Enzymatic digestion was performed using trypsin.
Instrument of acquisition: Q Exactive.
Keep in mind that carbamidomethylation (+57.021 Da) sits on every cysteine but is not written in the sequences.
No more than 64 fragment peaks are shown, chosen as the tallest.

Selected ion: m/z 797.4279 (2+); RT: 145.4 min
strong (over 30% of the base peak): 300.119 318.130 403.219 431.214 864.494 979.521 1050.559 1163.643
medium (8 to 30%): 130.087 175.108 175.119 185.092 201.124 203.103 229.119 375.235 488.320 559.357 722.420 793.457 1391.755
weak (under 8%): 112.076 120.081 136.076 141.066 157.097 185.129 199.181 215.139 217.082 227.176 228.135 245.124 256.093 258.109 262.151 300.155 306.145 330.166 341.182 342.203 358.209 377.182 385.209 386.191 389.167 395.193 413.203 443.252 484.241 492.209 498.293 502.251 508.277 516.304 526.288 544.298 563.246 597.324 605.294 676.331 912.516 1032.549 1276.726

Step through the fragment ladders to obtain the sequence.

The 2+ precursor ion, m/z 797.4279, has neutral mass 1592.841 Da.

The y-ion series, read from the C-terminus, with a start of 19.018 (water plus a proton):
y1 175.119: +156.101 = R
y2 262.151: +87.032 = S
y3 375.235: +113.084 = L/I
y4 488.320: +113.085 = L/I
y5 559.357: +71.037 = A
y6 722.420: +163.063 = Y
y7 793.457: +71.037 = A
y8 864.494: +71.037 = A
y9 979.521: +115.027 = D
y10 1050.559: +71.038 = A
y11 1163.643: +113.084 = L/I
y12 1276.726: +113.083 = L/I
y13 1391.755: +115.029 = D
Remaining mass between the last y ion and MH+: 202.09 = perhaps A + M, or T + T (order unknown)

b ladder (N-terminus first), start = proton (1.007):
b2 203.103: +202.096 = perhaps A + M, or T + T (order unknown)
b3 318.130: +115.027 = D
b4 431.214: +113.084 = L/I
b5 544.298: +113.084 = L/I

From these steps alone: (202.096 Da)DLLADAAYALLSR. Each L may be isoleucine.

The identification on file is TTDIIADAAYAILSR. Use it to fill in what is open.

TT weighs 202.095, for the gap of 202.096.
Calculated mass 1592.841 Da; observed 1592.841 Da.

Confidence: confident, 99%
Fragment assignments: y1 = 175.119 | y2 = 262.151 | y3 = 375.235 | y4 = 488.320 | y5 = 559.357 | y6 = 722.420 | y7 = 793.457 | y8 = 864.494 | y9 = 979.521 | y10 = 1050.559 | y11 = 1163.643 | y12 = 1276.726 | y13 = 1391.755 | b2 = 203.103 | b3 = 318.130 | b4 = 431.214 | b5 = 544.298 | y2-NH3 = 245.124 | y3-NH3 = 358.209 | y10-H2O = 1032.549 | b2-H2O = 185.092 | b3-H2O = 300.119 | b4-H2O = 413.203 | b5-H2O = 526.288 | b6-H2O = 597.324 | a2 = 175.108 | a4 = 403.219 | a5 = 516.304 | internal IA = 185.129 | internal II-CO = 199.181 | internal LS = 201.124 | internal TD = 217.082 | internal II = 227.176 | internal DI = 229.119 | internal ADA = 258.109 | internal IAD = 300.155 | internal AAY = 306.145 | internal TDI = 330.166 | internal DII = 342.203 | internal AAYA = 377.182 | internal TDII = 443.252 | Y immonium = 136.076